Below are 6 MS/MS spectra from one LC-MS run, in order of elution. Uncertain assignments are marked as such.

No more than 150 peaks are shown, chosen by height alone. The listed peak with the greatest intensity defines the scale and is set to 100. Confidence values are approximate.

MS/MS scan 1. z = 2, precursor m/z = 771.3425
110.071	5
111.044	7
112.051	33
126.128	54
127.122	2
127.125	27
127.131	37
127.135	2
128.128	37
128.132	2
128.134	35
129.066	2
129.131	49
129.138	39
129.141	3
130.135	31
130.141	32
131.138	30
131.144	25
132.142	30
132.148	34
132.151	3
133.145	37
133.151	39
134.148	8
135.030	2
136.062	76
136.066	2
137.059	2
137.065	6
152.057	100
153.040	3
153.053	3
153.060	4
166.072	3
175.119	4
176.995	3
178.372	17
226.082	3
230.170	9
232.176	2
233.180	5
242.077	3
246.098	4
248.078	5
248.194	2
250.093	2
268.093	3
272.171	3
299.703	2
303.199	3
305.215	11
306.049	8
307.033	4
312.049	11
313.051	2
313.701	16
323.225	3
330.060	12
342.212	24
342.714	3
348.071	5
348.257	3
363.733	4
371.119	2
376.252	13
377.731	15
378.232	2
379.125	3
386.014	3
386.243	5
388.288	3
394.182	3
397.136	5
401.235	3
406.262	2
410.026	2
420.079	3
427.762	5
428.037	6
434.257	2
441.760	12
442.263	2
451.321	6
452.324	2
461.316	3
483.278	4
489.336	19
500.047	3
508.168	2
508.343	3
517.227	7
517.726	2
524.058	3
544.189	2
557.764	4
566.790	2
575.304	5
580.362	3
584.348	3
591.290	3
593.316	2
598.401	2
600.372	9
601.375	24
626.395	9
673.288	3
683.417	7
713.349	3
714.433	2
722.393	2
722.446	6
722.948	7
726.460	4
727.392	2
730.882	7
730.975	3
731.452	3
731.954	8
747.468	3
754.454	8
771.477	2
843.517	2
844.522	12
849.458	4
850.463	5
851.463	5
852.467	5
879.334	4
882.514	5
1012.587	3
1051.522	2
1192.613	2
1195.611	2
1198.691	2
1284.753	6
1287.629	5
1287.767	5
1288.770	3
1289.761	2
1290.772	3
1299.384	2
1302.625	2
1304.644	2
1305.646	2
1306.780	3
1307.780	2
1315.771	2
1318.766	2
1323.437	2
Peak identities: 376.252 -> b1 +(+304.21)-A, 489.336 -> b2 +L, 626.395 -> b3 +H, 683.417 -> b4 +G, 754.454 -> b5 +A, 377.731 -> b5(2+), 882.514 -> b6 +Q, 441.760 -> b6(2+), 483.278 -> b7-H3PO4(2+), 348.257 -> a1, 598.401 -> a3, 726.460 -> a5, 110.071 -> immonium H, 305.215 -> tag ion, 126.128 -> reporter ion, 127.122 -> reporter ion, 127.125 -> reporter ion, 127.131 -> reporter ion, 127.135 -> reporter ion, 128.128 -> reporter ion, 128.132 -> reporter ion, 128.134 -> reporter ion, 129.131 -> reporter ion, 129.138 -> reporter ion, 129.141 -> reporter ion, 130.135 -> reporter ion, 130.141 -> reporter ion, 131.138 -> reporter ion, 131.144 -> reporter ion, 132.142 -> reporter ion, 132.148 -> reporter ion, 132.151 -> reporter ion, 133.145 -> reporter ion, 133.151 -> reporter ion, 134.148 -> reporter ion, 378.232 -> b5(2+) iso1, 442.263 -> b6(2+) iso1
Candidate: (+304.21)-ALHGAQT(+79.97)SDEE (0.50); else (+304.21)-ALHGAQTS(+79.97)DEE (0.20)

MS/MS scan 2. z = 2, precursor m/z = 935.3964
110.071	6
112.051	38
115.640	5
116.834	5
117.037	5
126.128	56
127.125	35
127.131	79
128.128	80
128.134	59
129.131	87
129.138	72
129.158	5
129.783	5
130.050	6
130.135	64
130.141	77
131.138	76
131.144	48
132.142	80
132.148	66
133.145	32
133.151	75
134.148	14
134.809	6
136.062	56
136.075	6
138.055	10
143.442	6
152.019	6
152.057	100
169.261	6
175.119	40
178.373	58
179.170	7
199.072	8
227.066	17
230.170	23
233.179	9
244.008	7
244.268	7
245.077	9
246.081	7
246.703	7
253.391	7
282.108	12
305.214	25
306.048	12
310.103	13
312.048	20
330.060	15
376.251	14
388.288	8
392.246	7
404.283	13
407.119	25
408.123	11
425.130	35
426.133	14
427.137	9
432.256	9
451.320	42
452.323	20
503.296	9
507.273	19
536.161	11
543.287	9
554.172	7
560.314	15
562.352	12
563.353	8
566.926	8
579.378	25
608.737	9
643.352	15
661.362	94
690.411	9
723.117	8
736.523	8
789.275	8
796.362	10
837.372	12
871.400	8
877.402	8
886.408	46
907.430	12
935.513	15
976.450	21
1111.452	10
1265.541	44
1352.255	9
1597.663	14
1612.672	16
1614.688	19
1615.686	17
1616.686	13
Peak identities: 175.119 -> y1 +R, 432.256 -> y4 +GSI, 503.296 -> y5 +A, 560.314 -> y6 +G, 661.362 -> y7 +T, 907.430 -> y9 +MD, 392.246 -> b1 +(+304.21)-S, 507.273 -> b2 +D, 796.362 -> b5 +SSD, 543.287 -> y6-NH3, 643.352 -> y7-H2O, 976.450 -> y10-H3PO4, 1265.541 -> y13-H3PO4, 1111.452 -> b8-H3PO4, 886.408 -> p-H3PO4(2+), 305.214 -> tag ion, 126.128 -> reporter ion, 127.125 -> reporter ion, 127.131 -> reporter ion, 128.128 -> reporter ion, 128.134 -> reporter ion, 129.131 -> reporter ion, 129.138 -> reporter ion, 130.135 -> reporter ion, 130.141 -> reporter ion, 131.138 -> reporter ion, 131.144 -> reporter ion, 132.142 -> reporter ion, 132.148 -> reporter ion, 133.145 -> reporter ion, 133.151 -> reporter ion, 134.148 -> reporter ion
Candidate: (+304.21)-SDSSDS(+79.97)MDTGAGSIR (0.99)
Formula: C63[13C]7H118N19[15N]2O34PS; Precursor mass error: -0.1 ppm; Cleavages seen: 9 of 14; Protein's organism: Mus musculus; Specificity: one end was not made by the enzyme

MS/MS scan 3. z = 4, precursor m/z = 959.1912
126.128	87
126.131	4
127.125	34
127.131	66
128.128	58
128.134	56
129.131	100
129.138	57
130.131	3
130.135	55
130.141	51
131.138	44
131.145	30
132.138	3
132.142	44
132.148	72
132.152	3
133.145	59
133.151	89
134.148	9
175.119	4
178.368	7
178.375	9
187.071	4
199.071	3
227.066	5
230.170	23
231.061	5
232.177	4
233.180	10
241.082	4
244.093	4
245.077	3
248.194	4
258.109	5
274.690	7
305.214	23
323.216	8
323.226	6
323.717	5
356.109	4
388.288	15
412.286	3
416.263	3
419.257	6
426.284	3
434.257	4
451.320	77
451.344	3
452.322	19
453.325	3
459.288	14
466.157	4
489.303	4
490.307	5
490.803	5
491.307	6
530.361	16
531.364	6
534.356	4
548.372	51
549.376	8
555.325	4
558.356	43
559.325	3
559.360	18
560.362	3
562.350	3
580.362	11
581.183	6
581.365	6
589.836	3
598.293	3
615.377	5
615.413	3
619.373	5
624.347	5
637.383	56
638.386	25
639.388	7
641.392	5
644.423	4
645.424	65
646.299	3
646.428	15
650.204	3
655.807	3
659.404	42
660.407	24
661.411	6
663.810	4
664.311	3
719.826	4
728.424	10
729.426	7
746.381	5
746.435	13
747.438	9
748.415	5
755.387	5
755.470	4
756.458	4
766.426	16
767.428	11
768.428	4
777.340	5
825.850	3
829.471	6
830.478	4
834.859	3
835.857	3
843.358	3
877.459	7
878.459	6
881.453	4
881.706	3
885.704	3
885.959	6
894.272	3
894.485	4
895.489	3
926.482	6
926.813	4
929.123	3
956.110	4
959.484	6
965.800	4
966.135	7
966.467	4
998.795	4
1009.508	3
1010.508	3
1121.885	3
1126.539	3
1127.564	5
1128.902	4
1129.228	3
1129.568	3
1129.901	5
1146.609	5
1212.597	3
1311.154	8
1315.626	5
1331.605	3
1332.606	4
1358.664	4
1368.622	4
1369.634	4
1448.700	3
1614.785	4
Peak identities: 451.320 -> y1 +K(+304.21), 548.372 -> y2 +P, 274.690 -> y2(2+), 645.424 -> y3 +P, 323.216 -> y3(2+), 1009.508 -> y11(2+), 419.257 -> b1 +(+304.21)-N, 426.284 -> b2(2+) +K(+304.21), 490.803 -> b3(2+) +E, 555.325 -> b4(2+) +E, 530.361 -> y2-H2O, 755.470 -> y4-H2O, 756.458 -> y4-NH3, 1358.664 -> y9-H3PO4, 719.826 -> y9-H2O(2+), 589.836 -> b5-H3PO4(2+), 305.214 -> tag ion, 126.128 -> reporter ion, 126.131 -> reporter ion, 127.125 -> reporter ion, 127.131 -> reporter ion, 128.128 -> reporter ion, 128.134 -> reporter ion, 129.131 -> reporter ion, 129.138 -> reporter ion, 130.131 -> reporter ion, 130.135 -> reporter ion, 130.141 -> reporter ion, 131.138 -> reporter ion, 131.145 -> reporter ion, 132.138 -> reporter ion, 132.142 -> reporter ion, 132.148 -> reporter ion, 132.152 -> reporter ion, 133.145 -> reporter ion, 133.151 -> reporter ion, 134.148 -> reporter ion, 323.717 -> y3(2+) iso1, 452.322 -> y1 iso1, 453.325 -> y1 iso2, 491.307 -> b3(2+) iso1, 531.364 -> y2-H2O iso1, 549.376 -> y2 iso1, 646.428 -> y3 iso1
Candidate: (+304.21)-NK(+304.21)EES(+79.97)S(+79.97)EDEEK(+304.21)ES(+79.97)EEEQPPK(+304.21) (0.90)
Formula: C127[13C]28H252N29[15N]8O67P3; Precursor mass error: -0.2 ppm; Cleavages seen: 8 of 19; Protein's organism: Mus musculus

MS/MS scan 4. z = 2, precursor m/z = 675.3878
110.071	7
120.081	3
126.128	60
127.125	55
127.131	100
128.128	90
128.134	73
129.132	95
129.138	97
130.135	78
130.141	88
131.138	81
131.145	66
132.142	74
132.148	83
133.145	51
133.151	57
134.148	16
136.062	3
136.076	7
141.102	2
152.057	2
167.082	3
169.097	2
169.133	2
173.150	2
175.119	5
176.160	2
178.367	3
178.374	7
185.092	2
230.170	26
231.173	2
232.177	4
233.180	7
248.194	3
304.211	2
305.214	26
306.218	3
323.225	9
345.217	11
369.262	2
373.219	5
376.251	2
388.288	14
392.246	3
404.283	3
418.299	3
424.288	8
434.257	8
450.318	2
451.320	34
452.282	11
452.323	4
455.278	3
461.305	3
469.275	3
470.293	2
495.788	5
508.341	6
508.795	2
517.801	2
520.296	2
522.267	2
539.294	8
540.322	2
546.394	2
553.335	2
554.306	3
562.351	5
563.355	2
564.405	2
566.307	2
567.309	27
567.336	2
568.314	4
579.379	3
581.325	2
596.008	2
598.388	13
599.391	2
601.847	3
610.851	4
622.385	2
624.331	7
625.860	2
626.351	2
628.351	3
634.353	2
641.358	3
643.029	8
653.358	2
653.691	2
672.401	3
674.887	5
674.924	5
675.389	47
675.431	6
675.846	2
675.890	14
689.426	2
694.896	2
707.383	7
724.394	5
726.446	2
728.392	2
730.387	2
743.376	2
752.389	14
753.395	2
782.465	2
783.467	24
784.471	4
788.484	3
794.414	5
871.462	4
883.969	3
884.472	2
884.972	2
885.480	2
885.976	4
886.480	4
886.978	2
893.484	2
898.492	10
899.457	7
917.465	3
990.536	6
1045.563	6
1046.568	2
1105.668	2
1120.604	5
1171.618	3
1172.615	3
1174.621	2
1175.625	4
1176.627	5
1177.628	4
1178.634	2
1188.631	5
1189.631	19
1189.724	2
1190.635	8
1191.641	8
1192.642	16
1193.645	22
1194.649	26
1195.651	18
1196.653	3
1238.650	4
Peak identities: 451.320 -> y1 +K(+304.21), 564.405 -> y2 +L, 392.246 -> b1 +(+304.21)-S, 562.351 -> b3 +AV, 899.457 -> b6 +GS(+79.97)L, 546.394 -> y2-H2O, 871.462 -> a6, 675.389 -> p(2+), 305.214 -> tag ion, 126.128 -> reporter ion, 127.125 -> reporter ion, 127.131 -> reporter ion, 128.128 -> reporter ion, 128.134 -> reporter ion, 129.132 -> reporter ion, 129.138 -> reporter ion, 130.135 -> reporter ion, 130.141 -> reporter ion, 131.138 -> reporter ion, 131.145 -> reporter ion, 132.142 -> reporter ion, 132.148 -> reporter ion, 133.145 -> reporter ion, 133.151 -> reporter ion, 134.148 -> reporter ion, 306.218 -> tag ion iso1, 452.323 -> y1 iso1, 563.355 -> b3 iso1, 675.890 -> p(2+) iso1
Candidate: (+304.21)-SAVGS(+79.97)LK(+304.21) (0.25)

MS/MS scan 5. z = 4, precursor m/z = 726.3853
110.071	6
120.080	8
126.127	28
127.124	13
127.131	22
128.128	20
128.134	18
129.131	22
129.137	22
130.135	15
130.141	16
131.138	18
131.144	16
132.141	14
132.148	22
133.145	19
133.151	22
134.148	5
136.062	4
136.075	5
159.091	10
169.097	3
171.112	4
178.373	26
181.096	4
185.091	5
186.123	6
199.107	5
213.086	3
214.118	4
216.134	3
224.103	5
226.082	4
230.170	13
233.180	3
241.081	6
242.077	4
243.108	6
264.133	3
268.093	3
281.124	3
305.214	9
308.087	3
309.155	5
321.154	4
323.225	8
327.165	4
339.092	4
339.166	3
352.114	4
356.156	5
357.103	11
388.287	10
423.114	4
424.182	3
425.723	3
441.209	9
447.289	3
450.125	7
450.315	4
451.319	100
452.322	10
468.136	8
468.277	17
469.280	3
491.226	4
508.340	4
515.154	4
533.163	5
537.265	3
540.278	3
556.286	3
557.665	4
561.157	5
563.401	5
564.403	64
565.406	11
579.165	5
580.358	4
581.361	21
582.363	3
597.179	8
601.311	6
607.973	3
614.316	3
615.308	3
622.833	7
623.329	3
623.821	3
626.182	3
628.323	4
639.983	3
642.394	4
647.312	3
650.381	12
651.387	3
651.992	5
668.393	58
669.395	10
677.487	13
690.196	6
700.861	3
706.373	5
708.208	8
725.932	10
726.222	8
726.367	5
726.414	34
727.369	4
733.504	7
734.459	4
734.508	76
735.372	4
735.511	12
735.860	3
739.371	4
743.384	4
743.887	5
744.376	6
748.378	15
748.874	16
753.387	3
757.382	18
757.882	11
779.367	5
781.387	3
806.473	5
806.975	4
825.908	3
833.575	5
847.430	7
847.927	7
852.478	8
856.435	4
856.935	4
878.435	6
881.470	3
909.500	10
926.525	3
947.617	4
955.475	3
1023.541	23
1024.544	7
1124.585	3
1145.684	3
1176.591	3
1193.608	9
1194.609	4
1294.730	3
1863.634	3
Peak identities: 451.319 -> y1 +K(+304.21), 564.403 -> y2 +L, 677.487 -> y3 +L, 734.508 -> y4 +G, 833.575 -> y5 +V, 947.617 -> y6 +N, 806.473 -> y13(2+), 468.277 -> b1 +(+304.21)-Y, 581.361 -> b2 +L, 668.393 -> b3 +S, 852.478 -> b5 +PS, 909.500 -> b6 +G, 1023.541 -> b7 +N, 1124.585 -> b8 +T, 580.358 -> y8-NH3(2+), 650.381 -> b3-H2O, 1193.608 -> b9-H3PO4, 171.112 -> GL internal, 181.096 -> PT-H2O internal, 185.091 -> SP internal, 186.123 -> NV-CO internal, 199.107 -> PT internal, 214.118 -> NV internal, 243.108 -> QN internal, 309.155 -> PTQ-H2O internal, 327.165 -> PTQ internal, 339.166 -> PPGS internal, 356.156 -> PSGN internal, 441.209 -> PTQN internal, 537.265 -> PPGSPT internal, 540.278 -> PTQNV internal, 136.075 -> immonium Y, 305.214 -> tag ion, 126.127 -> reporter ion, 127.124 -> reporter ion, 127.131 -> reporter ion, 128.128 -> reporter ion, 128.134 -> reporter ion, 129.131 -> reporter ion, 129.137 -> reporter ion, 130.135 -> reporter ion, 130.141 -> reporter ion, 131.138 -> reporter ion, 131.144 -> reporter ion, 132.141 -> reporter ion, 132.148 -> reporter ion, 133.145 -> reporter ion, 133.151 -> reporter ion, 134.148 -> reporter ion, 452.322 -> y1 iso1, 469.280 -> b1 iso1, 565.406 -> y2 iso1, 582.363 -> b2 iso1, 651.387 -> b3-H2O iso1, 669.395 -> b3 iso1, 735.511 -> y4 iso1, 806.975 -> y13(2+) iso1, 1024.544 -> b7 iso1, 1194.609 -> b9-H3PO4 iso1
Candidate: (+304.21)-YLSPSGNTS(+79.97)PPGSPTQNVGLLK(+304.21) (0.80); else (+304.21)-YLSPSGNTSPPGS(+79.97)PTQNVGLLK(+304.21) (0.10); else (+304.21)-YLSPSGNT(+79.97)SPPGSPTQNVGLLK(+304.21) (0.05)
Protein's organism: Mus musculus

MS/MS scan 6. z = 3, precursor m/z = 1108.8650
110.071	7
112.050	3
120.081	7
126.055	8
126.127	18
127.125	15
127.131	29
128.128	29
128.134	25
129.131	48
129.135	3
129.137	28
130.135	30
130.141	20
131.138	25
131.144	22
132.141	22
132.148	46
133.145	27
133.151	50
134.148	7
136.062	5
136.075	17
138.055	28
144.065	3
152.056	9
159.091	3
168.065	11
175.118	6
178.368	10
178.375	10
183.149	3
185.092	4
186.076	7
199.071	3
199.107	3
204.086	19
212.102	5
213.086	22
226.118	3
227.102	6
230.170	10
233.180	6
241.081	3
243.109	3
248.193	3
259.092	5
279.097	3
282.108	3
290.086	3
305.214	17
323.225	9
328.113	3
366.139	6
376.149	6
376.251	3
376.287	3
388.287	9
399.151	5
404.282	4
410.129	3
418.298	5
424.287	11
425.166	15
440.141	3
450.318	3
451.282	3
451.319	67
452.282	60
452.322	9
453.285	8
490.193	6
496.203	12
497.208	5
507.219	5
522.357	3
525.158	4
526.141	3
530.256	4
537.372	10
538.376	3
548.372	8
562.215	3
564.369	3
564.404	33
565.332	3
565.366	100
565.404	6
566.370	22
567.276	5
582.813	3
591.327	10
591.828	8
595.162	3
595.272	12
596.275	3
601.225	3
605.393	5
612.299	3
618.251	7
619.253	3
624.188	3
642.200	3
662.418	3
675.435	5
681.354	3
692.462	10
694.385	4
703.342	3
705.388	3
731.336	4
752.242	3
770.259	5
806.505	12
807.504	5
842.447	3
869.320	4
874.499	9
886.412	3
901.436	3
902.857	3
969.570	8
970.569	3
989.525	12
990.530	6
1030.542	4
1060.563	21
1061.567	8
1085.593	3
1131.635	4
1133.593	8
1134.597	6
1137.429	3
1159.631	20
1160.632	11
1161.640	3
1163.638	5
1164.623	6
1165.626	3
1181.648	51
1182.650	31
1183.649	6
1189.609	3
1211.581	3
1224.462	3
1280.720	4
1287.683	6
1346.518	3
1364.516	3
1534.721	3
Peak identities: 451.319 -> y1 +K(+304.21), 564.404 -> y2 +L, 692.462 -> y3 +Q, 806.505 -> y4 +N, 969.570 -> y5 +Y, 1181.648 -> y7 +PD, 591.327 -> y7(2+), 1280.720 -> y8 +V, 452.282 -> b1 +(+304.21)-F, 565.366 -> b2 +L, 662.418 -> b3 +P, 874.499 -> b5 +PD, 989.525 -> b6 +D, 1060.563 -> b7 +A, 1159.631 -> b8 +V, 1287.683 -> b9 +Q, 675.435 -> y3-NH3, 1163.638 -> y7-H2O, 1164.623 -> y7-NH3, 582.813 -> y7-NH3(2+), 424.287 -> a1, 537.372 -> a2, 1131.635 -> a8, 185.092 -> PD-CO internal, 213.086 -> PD internal, 243.109 -> NQ internal, 279.097 -> DY internal, 328.113 -> PDD internal, 376.149 -> PDY internal, 399.151 -> PDDA internal, 425.166 -> PPDD internal, 490.193 -> PDYN internal, 496.203 -> PPDDA internal, 595.272 -> PPDDAV internal, 618.251 -> PDYNQ internal, 731.336 -> PDYNQL internal, 120.081 -> immonium F, 136.075 -> immonium Y, 305.214 -> tag ion, 126.127 -> reporter ion, 127.125 -> reporter ion, 127.131 -> reporter ion, 128.128 -> reporter ion, 128.134 -> reporter ion, 129.131 -> reporter ion, 129.135 -> reporter ion, 129.137 -> reporter ion, 130.135 -> reporter ion, 130.141 -> reporter ion, 131.138 -> reporter ion, 131.144 -> reporter ion, 132.141 -> reporter ion, 132.148 -> reporter ion, 133.145 -> reporter ion, 133.151 -> reporter ion, 134.148 -> reporter ion, 452.322 -> y1 iso1, 453.285 -> b1 iso1, 497.208 -> PPDDA internal iso1, 538.376 -> a2 iso1, 565.404 -> y2 iso1, 566.370 -> b2 iso1, 591.828 -> y7(2+) iso1, 596.275 -> PPDDAV internal iso1, 619.253 -> PDYNQ internal iso1, 807.504 -> y4 iso1, 970.569 -> y5 iso1, 990.530 -> b6 iso1, 1061.567 -> b7 iso1, 1160.632 -> b8 iso1, 1161.640 -> b8 iso2, 1165.626 -> y7-NH3 iso1, 1182.650 -> y7 iso1, 1183.649 -> y7 iso2
Candidate: (+304.21)-FLPPDDAVQSDDDS(+79.97)GTVPDYNQLK(+304.21) (0.45); else (+304.21)-FLPPDDAVQS(+79.97)DDDSGTVPDYNQLK(+304.21) (0.40); else (+304.21)-FLPPDDAVQSDDDSGT(+79.97)VPDYNQLK(+304.21) (0.15)
Protein's organism: Mus musculus

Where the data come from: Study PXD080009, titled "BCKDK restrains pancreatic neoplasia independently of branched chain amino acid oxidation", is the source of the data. Organism(s): Mus musculus. The sample: material: pancreas tissue; extract: phosphopeptide enrichment (Fe-NTA). Enzyme: trypsin. Fragmentation was carried out by HCD, with Orbitrap Fusion Lumos as the instrument.